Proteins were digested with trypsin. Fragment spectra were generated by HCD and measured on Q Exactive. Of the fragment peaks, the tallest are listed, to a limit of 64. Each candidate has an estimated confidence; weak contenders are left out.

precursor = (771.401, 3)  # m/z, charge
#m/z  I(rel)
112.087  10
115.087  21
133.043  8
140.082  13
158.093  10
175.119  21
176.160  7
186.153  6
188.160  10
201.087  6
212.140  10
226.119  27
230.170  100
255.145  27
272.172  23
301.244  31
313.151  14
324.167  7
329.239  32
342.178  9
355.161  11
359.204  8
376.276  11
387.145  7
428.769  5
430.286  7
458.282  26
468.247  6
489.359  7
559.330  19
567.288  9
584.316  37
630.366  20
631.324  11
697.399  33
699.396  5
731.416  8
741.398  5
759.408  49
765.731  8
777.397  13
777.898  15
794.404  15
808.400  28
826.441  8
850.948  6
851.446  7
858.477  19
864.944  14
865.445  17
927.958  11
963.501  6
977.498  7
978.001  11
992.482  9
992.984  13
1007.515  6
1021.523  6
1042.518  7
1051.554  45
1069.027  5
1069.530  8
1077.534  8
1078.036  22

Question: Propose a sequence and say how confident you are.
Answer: [TMT6plex]-VETAEVC[Carbamidomethyl]SRPQELPQSPR 0.99

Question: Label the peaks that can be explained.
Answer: 112.087 is imm R-NH3, 133.043 is imm C(cam), 158.093 is y1-NH3, 175.119 is y1, 201.087 is int. AE, 226.119 is int. PQ, 230.170 is whole tag, 255.145 is y2-NH3, 272.172 is y2, 301.244 is a1, 313.151 is int. PQS, 329.239 is b1, 342.178 is y3-NH3, 355.161 is int. PQE, 359.204 is y3, 430.286 is a2, 458.282 is b2, 468.247 is int. PQEL, 559.330 is b3, 567.288 is y5-NH3, 584.316 is y5, 630.366 is b4, 631.324 is b9 2+, 697.399 is y6, 731.416 is a5, 741.398 is b5-H2O, 759.408 is b5, 765.731 is p-NH3 3+, 777.397 is y13 2+, 777.898 is y13 2+ iso1, 808.400 is b12 2+, 826.441 is y7, 858.477 is b6, 864.944 is b13 2+, 865.445 is b13 2+ iso1, 927.958 is y16 2+, 977.498 is b15 2+, 978.001 is b15 2+ iso1, 992.482 is y17 2+, 992.984 is y17 2+ iso1, 1051.554 is y9